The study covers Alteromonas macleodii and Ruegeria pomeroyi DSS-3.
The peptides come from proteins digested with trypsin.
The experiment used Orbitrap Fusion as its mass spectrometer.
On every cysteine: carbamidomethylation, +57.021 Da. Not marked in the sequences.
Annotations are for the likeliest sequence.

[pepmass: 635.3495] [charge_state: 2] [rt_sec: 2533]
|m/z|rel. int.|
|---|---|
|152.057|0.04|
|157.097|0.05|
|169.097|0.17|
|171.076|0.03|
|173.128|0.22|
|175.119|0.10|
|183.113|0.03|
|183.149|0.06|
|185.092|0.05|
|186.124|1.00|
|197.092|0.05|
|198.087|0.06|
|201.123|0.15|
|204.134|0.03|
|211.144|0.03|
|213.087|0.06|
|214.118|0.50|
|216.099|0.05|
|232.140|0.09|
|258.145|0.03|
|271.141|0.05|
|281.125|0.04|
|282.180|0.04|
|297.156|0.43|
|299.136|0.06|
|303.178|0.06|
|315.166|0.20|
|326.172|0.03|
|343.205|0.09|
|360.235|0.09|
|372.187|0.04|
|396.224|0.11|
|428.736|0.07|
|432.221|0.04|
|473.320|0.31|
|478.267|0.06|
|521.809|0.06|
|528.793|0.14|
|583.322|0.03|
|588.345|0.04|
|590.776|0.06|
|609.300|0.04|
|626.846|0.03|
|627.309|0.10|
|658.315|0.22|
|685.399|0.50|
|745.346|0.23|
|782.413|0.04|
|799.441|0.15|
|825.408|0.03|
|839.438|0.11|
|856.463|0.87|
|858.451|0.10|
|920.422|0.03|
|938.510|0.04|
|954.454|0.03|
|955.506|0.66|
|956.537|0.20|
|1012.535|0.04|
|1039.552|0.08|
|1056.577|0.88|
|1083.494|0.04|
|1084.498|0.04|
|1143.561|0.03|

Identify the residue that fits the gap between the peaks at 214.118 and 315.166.
Peak-to-peak difference 101.048; matches threonine (T), residue mass 101.048.

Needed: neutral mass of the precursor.
1268.684 Da = 2 × (m/z − 1.00728).

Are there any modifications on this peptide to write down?
Modifications to report: none.

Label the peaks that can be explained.
m/z 175.119: y(1)
m/z 232.140: y(2)
m/z 360.235: y(3)
m/z 473.320: y(4)
m/z 588.345: y(5)
m/z 685.399: y(6)
m/z 343.205: y(6) 2+
m/z 799.441: y(7)
m/z 856.463: y(8)
m/z 428.736: y(8) 2+
m/z 478.267: y(9) 2+
m/z 1056.577: y(10)
m/z 528.793: y(10) 2+
m/z 214.118: b(2)
m/z 315.166: b(3)
m/z 782.413: y(7)-NH3
m/z 839.438: y(8)-NH3
m/z 938.510: y(9)-NH3
m/z 1039.552: y(10)-NH3
m/z 197.092: b(2)-NH3
m/z 297.156: b(3)-H2O
m/z 396.224: b(4)-H2O
m/z 186.124: a(2)
m/z 157.097: internal VG
m/z 173.128: internal VT-CO
m/z 183.113: internal VT-H2O
m/z 185.092: internal PD-CO
m/z 201.123: internal VT
m/z 213.087: internal PD
m/z 258.145: internal TVG
m/z 271.141: internal VGN
m/z 326.172: internal PDI
m/z 372.187: internal TVGN

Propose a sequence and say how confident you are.
1) NVTVGNPDIKGR: 0.99
Probable second peptide in the scan: QSTPLSPEEQR, 2+, precursor 636.32. Ions: b(2) 216.099, y(2) 303.178, y(3) 432.221, y(5) 658.315, y(6) 745.346, y(10) 1143.561